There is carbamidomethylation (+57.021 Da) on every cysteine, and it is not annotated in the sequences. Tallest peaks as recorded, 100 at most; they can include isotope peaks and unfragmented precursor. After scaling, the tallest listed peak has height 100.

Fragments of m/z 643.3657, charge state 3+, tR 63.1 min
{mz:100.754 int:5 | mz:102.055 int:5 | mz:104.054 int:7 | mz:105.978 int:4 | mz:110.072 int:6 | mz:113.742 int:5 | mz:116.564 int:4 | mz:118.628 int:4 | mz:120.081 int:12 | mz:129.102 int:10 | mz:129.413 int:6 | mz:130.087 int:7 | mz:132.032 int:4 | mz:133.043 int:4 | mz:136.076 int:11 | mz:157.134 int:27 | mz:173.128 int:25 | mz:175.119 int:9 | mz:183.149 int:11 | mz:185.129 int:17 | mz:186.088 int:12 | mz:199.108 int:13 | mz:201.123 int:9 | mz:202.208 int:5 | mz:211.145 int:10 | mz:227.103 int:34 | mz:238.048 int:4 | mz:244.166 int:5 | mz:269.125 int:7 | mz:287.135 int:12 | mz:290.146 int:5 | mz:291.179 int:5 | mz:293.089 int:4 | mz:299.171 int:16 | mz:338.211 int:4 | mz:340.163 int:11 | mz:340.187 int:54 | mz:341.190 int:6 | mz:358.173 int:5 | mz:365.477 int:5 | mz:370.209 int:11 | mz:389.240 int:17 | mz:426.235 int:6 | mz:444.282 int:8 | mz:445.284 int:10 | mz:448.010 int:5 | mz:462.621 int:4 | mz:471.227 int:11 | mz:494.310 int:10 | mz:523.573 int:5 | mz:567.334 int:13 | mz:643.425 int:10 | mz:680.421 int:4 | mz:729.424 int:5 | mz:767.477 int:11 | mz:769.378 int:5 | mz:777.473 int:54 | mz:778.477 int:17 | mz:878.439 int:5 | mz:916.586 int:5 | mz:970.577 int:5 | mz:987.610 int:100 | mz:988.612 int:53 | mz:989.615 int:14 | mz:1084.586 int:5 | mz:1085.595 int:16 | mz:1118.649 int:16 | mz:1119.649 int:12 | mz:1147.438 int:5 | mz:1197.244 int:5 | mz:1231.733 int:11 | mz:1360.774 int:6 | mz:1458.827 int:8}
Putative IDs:
* AINATPELMPLPIALAHR - confident, 99%
PTMs: none; Formula: C87H146N24O23S; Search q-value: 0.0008; Species: Mycobacterium tuberculosis; Precursor neutral mass: 1927.075 Da; Stretches of unproven order: A1-I2, P10-L11, A14-H17
Identified fragments: 102.055 Imm-E, 104.054 Imm-M, 110.072 Imm-H, 157.134 a2, 175.119 y1, 183.149 int PL-CO, 185.129 b2, 186.088 int NA, 199.108 int TP, 211.145 int PL, 227.103 int PE, 269.125 int NAT-H2O, 287.135 int NAT, 299.171 b3, 340.187 int PEL, 341.190 int PEL 13C, 370.209 b4, 389.240 y7(2+), 471.227 int PELM, 494.310 y9(2+), 567.334 y5, 680.421 y6, 729.424 y13(2+), 777.473 y7, 778.477 y7 13C, 970.577 y9-NH3, 987.610 y9, 988.612 y9 13C, 989.615 y9 13C2, 1118.649 y10, 1119.649 y10 13C, 1231.733 y11, 1360.774 y12

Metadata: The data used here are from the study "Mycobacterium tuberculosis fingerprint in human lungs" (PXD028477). The study's record names Homo sapiens and Mycobacterium tuberculosis H37Rv. Conditions of this sample: material: exhaled breath condensate; extract: total protein, trypsin digest. The proteins had been digested by trypsin. The experiment used Q Exactive HF-X as its mass spectrometer.